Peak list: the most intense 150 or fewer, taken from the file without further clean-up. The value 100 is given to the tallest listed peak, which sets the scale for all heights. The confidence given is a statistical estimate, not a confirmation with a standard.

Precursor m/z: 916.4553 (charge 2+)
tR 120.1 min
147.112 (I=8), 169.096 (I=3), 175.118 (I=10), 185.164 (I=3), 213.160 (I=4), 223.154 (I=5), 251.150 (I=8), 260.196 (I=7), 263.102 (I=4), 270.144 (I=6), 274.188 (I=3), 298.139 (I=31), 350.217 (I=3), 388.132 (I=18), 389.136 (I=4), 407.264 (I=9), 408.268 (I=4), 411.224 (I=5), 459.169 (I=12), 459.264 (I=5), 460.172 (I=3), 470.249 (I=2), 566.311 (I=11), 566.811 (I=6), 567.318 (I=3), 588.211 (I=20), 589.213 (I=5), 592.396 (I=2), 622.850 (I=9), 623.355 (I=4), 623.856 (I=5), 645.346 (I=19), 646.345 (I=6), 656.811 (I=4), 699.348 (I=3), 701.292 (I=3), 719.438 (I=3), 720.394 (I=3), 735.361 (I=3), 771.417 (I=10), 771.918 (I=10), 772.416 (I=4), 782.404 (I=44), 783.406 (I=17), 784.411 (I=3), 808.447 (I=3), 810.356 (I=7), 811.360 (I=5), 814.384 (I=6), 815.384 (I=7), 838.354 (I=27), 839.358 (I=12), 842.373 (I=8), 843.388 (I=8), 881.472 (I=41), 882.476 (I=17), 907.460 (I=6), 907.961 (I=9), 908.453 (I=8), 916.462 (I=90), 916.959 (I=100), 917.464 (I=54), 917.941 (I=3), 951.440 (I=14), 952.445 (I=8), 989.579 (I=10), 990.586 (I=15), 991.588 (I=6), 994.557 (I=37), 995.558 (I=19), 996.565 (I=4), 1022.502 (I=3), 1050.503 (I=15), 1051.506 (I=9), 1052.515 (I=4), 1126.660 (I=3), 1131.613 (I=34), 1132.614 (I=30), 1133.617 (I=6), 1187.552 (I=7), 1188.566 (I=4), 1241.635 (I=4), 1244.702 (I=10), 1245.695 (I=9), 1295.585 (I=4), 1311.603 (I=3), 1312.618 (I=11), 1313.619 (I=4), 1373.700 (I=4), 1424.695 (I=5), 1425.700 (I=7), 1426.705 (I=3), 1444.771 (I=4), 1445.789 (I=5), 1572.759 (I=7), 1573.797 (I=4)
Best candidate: C[Pyro-carbamidomethyl]FPAELHLVHWNAVR
How sure: 75%
Observed mass: 1830.896 Da
Labelled peaks: internal-PA at 169.10 | y_1 at 175.12 | internal-LV-CO at 185.16 | internal-LV at 213.16 | internal-LH-CO at 223.15 | internal-LH at 251.15 | y_2 at 274.19 | internal-PAE at 298.14 | internal-HLV at 350.22 | b_3 at 388.13 | b_3 isotope at 389.14 | internal-PAEL at 411.22 | b_4 at 459.17 | y_4 at 459.26 | b_4 isotope at 460.17 | y_9++ at 566.31 | y_9++ isotope at 566.81 | b_5 at 588.21 | b_5 isotope at 589.21 | y_10++ at 622.85 | y_10++ isotope at 623.36 | y_10++ 2nd isotope at 623.86 | y_5 at 645.35 | y_5 isotope at 646.35 | b_6 at 701.29 | y_13++ at 771.42 | y_13++ isotope at 771.92 | y_13++ 2nd isotope at 772.42 | y_6 at 782.40 | y_6 isotope at 783.41 | y_6 2nd isotope at 784.41 | a_7 at 810.36 | a_7 isotope at 811.36 | b_7 at 838.35 | b_7 isotope at 839.36 | y_7 at 881.47 | y_7 isotope at 882.48 | p-H2O++ at 907.46 | p-H2O++ isotope at 907.96 | b_8 at 951.44 | b_8 isotope at 952.45 | y_8 at 994.56 | y_8 isotope at 995.56 | y_8 2nd isotope at 996.57 | b_9 at 1050.50 | b_9 isotope at 1051.51 | b_9 2nd isotope at 1052.52 | y_9 at 1131.61 | y_9 isotope at 1132.61 | y_9 2nd isotope at 1133.62 | b_10 at 1187.55 | y_10 at 1244.70 | y_10 isotope at 1245.70 | y_12 at 1444.77

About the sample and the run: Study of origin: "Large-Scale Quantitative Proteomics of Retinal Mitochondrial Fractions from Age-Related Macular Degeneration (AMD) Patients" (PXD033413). Sample source (organism): Homo sapiens. Recorded for this sample: material: retinal pigment epithelium, organelle-enriched fraction; clinical group: no AMD (Minnesota Grading System stage 1). Digestion of the proteins employed trypsin. Data were collected on Orbitrap Fusion Lumos.